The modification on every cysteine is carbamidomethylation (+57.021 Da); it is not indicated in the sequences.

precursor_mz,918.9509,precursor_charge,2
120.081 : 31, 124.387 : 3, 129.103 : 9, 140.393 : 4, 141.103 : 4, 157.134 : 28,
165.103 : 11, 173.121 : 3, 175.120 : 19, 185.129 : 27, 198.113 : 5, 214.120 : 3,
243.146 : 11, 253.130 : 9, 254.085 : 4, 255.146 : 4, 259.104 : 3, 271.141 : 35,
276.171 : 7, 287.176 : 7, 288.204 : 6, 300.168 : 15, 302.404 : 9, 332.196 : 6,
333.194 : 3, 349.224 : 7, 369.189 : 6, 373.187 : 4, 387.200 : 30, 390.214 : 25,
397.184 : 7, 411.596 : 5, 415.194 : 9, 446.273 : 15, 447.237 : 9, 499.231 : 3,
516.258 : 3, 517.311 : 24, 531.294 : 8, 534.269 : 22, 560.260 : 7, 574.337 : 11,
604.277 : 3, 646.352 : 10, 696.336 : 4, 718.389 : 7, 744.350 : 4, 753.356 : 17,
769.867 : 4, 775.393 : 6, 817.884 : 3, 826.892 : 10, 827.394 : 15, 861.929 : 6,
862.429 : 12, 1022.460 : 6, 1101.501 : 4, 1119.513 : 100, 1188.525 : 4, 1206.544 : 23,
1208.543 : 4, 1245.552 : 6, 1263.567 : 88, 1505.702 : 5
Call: AIFK(gg)GSPCSEEAGTLR (0.99)
Formula: C77H125N23O27S
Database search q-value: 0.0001
From protein: Fanconi anemia group I protein (FANCI, Q9NVI1)
Observed mass: 1835.887 Da
Order taken from the database: A1-I2, G13-T14
Fragment assignments:
y10	1119.513
y12	1263.567
imm. F	120.081
K(gg)GS internal	387.200
a2	157.134
b2	185.129
FK(gg) internal	390.214
y5	517.311
y11	1206.544
FK(gg)GS internal	534.269
y1	175.120
y13²⁺	753.356
K(gg)G internal	300.168
y14²⁺ 13C	827.394
y4	446.273
y8	862.429
b4	574.337
y6	646.352
y14²⁺	826.892
FK(gg)G internal	447.237
y10²⁺	560.260
b6	718.389
y12-H2O	1245.552
b3	332.196
y9	1022.460
K(gg)GS-H2O internal	369.189
y2	288.204
y7	775.393
y13	1505.702
y13-H2O²⁺	744.350
y11-H2O	1188.525
y10-H2O	1101.501
y14-H2O²⁺	817.884

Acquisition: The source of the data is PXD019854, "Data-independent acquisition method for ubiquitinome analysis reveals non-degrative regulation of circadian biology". Taxon: Homo sapiens. Sample conditions: strain: U2OS; material: cells; treatment: MG132 (proteasome inhibitor); dose: 10 µM; time: 4 h; medium: DMEM with 10% fetal bovine serum; extract: diGly (K-ε-GG) antibody enrichment; fraction: pool P2. Protease used: trypsin. The instrument in this experiment was Q Exactive; ions were fragmented by HCD.